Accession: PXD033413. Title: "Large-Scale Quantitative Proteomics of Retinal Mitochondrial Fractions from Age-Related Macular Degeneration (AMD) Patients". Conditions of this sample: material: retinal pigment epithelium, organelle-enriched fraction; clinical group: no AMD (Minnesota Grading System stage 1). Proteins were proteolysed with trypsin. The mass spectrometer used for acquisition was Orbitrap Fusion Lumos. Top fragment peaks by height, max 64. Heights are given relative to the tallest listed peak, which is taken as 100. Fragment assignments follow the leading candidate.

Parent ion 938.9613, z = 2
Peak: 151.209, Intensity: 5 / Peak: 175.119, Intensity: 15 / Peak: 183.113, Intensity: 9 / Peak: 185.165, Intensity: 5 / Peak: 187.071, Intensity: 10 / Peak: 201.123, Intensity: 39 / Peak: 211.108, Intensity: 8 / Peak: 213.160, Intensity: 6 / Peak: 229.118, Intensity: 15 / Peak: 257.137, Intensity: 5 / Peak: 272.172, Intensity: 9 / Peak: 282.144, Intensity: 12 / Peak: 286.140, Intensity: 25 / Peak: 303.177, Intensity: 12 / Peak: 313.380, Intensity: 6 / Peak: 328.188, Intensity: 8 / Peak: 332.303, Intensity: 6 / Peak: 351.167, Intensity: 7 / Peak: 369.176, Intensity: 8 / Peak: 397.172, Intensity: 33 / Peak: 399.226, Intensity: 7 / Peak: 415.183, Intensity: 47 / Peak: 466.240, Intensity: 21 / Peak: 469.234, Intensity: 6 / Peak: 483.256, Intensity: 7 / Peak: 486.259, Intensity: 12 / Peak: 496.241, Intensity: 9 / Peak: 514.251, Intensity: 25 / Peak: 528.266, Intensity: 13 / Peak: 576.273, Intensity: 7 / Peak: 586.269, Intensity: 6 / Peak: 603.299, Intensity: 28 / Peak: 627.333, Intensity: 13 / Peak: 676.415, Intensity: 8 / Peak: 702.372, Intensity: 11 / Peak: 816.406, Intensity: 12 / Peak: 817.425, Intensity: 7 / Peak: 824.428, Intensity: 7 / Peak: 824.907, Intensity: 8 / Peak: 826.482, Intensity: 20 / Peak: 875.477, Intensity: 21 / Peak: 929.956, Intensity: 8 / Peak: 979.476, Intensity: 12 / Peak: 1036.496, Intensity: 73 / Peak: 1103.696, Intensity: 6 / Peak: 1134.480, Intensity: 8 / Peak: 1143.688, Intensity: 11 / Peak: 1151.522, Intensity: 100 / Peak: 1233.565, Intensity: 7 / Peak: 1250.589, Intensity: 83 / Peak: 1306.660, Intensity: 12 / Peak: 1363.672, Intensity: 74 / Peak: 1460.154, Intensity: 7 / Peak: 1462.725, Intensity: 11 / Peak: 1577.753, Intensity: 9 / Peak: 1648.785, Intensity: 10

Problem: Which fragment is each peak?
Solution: 175.119 (y_1) | 303.177 (y_3) | 466.240 (y_4) | 603.299 (y_5) | 702.372 (y_6) | 816.406 (y_7) | 979.476 (y_8) | 1036.496 (y_9) | 1151.522 (y_10) | 1250.589 (y_11) | 1363.672 (y_12) | 1577.753 (y_14) | 824.907 (y_15^2) | 229.118 (b_2) | 415.183 (b_4) | 514.251 (b_5) | 627.333 (b_6) | 586.269 (y_5-NH3) | 1233.565 (y_11-NH3) | 211.108 (b_2-H2O) | 282.144 (b_3-H2O) | 397.172 (b_4-H2O) | 496.241 (b_5-H2O) | 201.123 (a_2) | 929.956 (precursor-H2O^2) | 185.165 (VL-CO internal) | 187.071 (AD internal) | 213.160 (VL internal) | 286.140 (VAD internal) | 328.188 (DVL internal) | 399.226 (ADVL internal)

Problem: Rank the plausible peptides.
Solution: EVADVLVDGYNVHYGAR
Certainty: high
Close rivals: nothing close

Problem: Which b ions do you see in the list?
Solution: b2, b4, b5 and b6.

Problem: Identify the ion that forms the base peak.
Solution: The peak at m/z 1151.522 is assigned to y_10, which represents the last 10 residues (DGYNVHYGAR), charge 1+.

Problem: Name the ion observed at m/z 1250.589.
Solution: The peak at m/z 1250.589 belongs to y_11, i.e. the last 11 residues (VDGYNVHYGAR), charge 1+.

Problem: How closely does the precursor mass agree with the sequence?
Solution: Since the calculated m/z is 938.9630, the error works out to -1.9 ppm.